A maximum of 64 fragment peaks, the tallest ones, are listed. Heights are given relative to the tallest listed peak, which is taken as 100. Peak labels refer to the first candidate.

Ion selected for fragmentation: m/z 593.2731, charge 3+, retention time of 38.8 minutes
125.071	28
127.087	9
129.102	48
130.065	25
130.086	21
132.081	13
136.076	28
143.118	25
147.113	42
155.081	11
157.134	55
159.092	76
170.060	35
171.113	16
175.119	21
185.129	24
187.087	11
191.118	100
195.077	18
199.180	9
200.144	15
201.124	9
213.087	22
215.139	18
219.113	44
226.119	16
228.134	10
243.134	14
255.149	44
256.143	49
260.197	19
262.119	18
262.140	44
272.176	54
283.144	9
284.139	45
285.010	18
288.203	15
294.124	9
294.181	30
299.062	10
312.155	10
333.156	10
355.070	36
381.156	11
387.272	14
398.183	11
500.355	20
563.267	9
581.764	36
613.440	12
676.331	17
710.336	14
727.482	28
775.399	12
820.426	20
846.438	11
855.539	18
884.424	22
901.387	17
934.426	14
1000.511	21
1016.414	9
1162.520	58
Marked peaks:
147.11 → y1
262.14 → y2
563.27 → y5
710.34 → y6
934.43 → y8
1162.52 → y10
581.76 → y10++
219.11 → b2
333.16 → b3
129.10 → y1-H2O
130.09 → y1-NH3
191.12 → a2
398.18 → internal-NPW
159.09 → imm W
Possible peptides: {"AFNPWPMSHFSVDDK": "almost certain, 99%"}
Chemical formula: C82H112N20O23S
Monoisotopic mass: 1776.7930 Da
Precursor error: +2.5 ppm
Cleavages seen: 8 of 14
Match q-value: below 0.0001
Protein: Methionyl-tRNA formyltransferase (fmt, B6EP20)
Protein's organism: Aliivibrio salmonicida
Further peaks fit a co-eluting peptide: ETVQNLLVLR (2+), giving y1 175.12, y2 288.20, y3 387.27, y4 500.36, y5 613.44, y6 727.48, y7 855.54

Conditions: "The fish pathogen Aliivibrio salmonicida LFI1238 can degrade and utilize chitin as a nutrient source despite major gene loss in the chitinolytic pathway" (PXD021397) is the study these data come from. The sample was sourced from Aliivibrio salmonicida LFI1238. Sample conditions: strain: LFI1238; medium: minimal medium with 1% beta-chitin as sole carbon source; time: mid-exponential phase. For digestion, trypsin was used. How were the spectra acquired? On Q Exactive, using HCD.